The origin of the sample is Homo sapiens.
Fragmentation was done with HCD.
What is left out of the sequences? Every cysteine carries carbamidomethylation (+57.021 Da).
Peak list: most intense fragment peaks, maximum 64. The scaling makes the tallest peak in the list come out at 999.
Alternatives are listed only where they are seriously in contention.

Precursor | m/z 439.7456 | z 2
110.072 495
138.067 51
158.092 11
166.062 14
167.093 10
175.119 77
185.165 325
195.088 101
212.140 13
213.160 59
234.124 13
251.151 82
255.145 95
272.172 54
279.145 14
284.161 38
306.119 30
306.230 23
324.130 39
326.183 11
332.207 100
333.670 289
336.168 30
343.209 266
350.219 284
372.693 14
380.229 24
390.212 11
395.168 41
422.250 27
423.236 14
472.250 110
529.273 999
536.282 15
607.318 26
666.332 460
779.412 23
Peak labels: 110.072 immonium H, 158.092 y1-NH3+, 167.093 HG-CO internal, 175.119 y1+, 185.165 a2+, 195.088 HG internal, 213.160 b2+, 251.151 LH internal, 255.145 y2-NH3+, 272.172 y2+, 306.119 HGE-H2O internal, 324.130 HGE internal, 326.183 y3-NH3+, 332.207 b3-H2O+, 333.670 y6++, 343.209 y3+, 350.219 b3+, 390.212 y7++, 395.168 HGEA internal, 472.250 y4+, 529.273 y5+, 536.282 b5+, 607.318 b6+, 666.332 y6+, 779.412 y7+
Proposed peptide: VLHGEAPR, secure, 99%
PTMs: none | Chemical formula: C38H63N13O11 | Calculated mass: 877.4770 Da | Precursor mass error: -0.4 ppm | Share of listed intensity explained: 94% | Backbone bonds with an ion: 7 of 7 | Protein's organism: Homo sapiens | Stretches of unproven order: none